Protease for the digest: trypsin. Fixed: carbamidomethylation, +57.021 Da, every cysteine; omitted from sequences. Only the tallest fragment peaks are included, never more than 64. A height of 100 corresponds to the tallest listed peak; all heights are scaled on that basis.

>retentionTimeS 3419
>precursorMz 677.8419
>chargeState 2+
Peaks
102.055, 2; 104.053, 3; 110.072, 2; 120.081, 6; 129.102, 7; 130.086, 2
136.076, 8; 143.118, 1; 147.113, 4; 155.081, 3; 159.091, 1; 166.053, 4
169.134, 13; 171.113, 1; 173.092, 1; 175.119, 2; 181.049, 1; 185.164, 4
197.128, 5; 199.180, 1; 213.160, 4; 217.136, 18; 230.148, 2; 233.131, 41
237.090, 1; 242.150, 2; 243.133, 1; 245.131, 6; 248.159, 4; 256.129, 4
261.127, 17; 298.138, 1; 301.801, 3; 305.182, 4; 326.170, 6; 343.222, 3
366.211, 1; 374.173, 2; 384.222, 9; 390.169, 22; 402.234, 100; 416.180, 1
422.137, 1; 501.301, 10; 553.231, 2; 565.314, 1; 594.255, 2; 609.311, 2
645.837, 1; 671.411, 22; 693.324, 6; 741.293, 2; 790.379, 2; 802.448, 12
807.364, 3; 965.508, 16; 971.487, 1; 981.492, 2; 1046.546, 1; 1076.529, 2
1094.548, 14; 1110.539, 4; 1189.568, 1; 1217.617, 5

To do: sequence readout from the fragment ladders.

From precursor m/z 677.8419 and charge 2+, the neutral mass comes to 1353.669 Da.

y ladder as read from the C-terminus, with water plus a proton (19.018) as the base:
y1 147.113: +128.095 = K
y2 248.159: +101.046 = T
y3 305.182: +57.023 = G
y4 402.234: +97.052 = P
y5 501.301: +99.067 = V
y7 671.411: +170.110 = a gap that fits A + V, or G + L/I (order open)
y8 802.448: +131.037 = M
y9 965.508: +163.060 = Y
y10 1094.548: +129.040 = E
Subtracting the last y ion from MH+: 260.13 = a gap that fits L/I + M(+15.99), or P + Y (order open)

b ions read from the N-terminal end; the starting point is a proton (1.007):
b2 261.127: +260.120 = a gap that fits L/I + M(+15.99), or P + Y (order open)
b3 390.169: +129.042 = E
b4 553.231: +163.062 = Y
b6 741.293: +188.062 = a gap that fits G + M, or S + T (order open)

Across the two ladders, b 741.293 to the complement of y 671.411: 57.02 = G
Across the two ladders, b 741.293 to the complement of y 501.301: 113.09 = L/I

Result: {260.120}EYMGLVPGTK, incomplete where a mass is shown. Leu and Ile weigh the same, so both are written L.

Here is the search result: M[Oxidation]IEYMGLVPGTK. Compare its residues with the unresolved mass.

M[Oxidation]I accounts for the 260.120 gap (calc. 260.119).
Total: 1353.667 Da calculated, 1353.669 Da from the precursor.

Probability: 99%
Annotation:
m/z 147.113: y1
m/z 248.159: y2
m/z 305.182: y3
m/z 402.234: y4
m/z 501.301: y5
m/z 671.411: y7
m/z 802.448: y8
m/z 965.508: y9
m/z 1094.548: y10
m/z 261.127: b2
m/z 390.169: b3
m/z 553.231: b4
m/z 741.293: b6
m/z 129.102: y1-18
m/z 130.086: y1-17
m/z 230.148: y2-18
m/z 384.222: y4-18
m/z 1076.529: y10-18
m/z 197.128: b2-64
m/z 326.170: b3-64
m/z 790.379: b7-64
m/z 233.131: a2
m/z 645.837: precursor-64^2+
m/z 143.118: int(GL-28)
m/z 155.081: int(PG)
m/z 171.113: int(GL)
m/z 185.164: int(LV-28)
m/z 213.160: int(LV)
m/z 243.133: int(IE)
m/z 256.129: int(PGT)
m/z 102.055: imm. E
m/z 104.053: imm. M
m/z 136.076: imm. Y